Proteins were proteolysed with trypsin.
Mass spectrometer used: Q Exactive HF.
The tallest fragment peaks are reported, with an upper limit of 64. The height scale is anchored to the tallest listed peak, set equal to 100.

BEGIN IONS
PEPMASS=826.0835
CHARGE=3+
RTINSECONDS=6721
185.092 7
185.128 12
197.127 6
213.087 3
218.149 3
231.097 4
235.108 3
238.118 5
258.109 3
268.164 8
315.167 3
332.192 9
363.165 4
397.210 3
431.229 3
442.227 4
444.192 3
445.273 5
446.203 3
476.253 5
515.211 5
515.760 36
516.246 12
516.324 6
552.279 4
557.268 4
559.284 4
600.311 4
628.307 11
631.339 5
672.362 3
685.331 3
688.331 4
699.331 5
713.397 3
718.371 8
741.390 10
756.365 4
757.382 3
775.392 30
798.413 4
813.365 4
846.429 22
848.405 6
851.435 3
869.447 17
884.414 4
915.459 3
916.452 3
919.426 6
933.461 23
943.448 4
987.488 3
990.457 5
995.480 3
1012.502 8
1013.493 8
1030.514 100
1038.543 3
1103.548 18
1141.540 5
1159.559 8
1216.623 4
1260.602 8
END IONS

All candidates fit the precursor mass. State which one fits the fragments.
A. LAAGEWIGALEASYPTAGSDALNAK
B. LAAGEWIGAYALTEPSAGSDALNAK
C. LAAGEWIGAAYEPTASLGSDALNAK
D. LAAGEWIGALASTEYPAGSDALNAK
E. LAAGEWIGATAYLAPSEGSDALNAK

It's B: LAAGEWIGAYALTEPSAGSDALNAK.

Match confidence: 0.99
Ions assigned: 185.092 PS internal, 185.128 b2+, 213.087 TE-H2O internal, 218.149 y2+, 231.097 TE internal, 235.108 AY internal, 258.109 AGE internal, 315.167 y3-NH3+, 332.192 y3+, 363.165 GAYA internal, 442.227 b5+, 445.273 y4+, 515.211 PSAGSD internal, 515.760 y11++, 600.311 a6+, 628.307 b6+, 631.339 y6+, 713.397 a7+, 718.371 y7+, 741.390 b7+, 757.382 y8-H2O+, 775.392 y8+, 798.413 b8+, 846.429 y9+, 851.435 b9-H2O+, 869.447 b9+, 933.461 y10+, 1012.502 y11-H2O+, 1013.493 y11-NH3+, 1030.514 y11+, 1103.548 b11+, 1141.540 y12-H2O+, 1159.559 y12+, 1216.623 b12+, 1260.602 y13+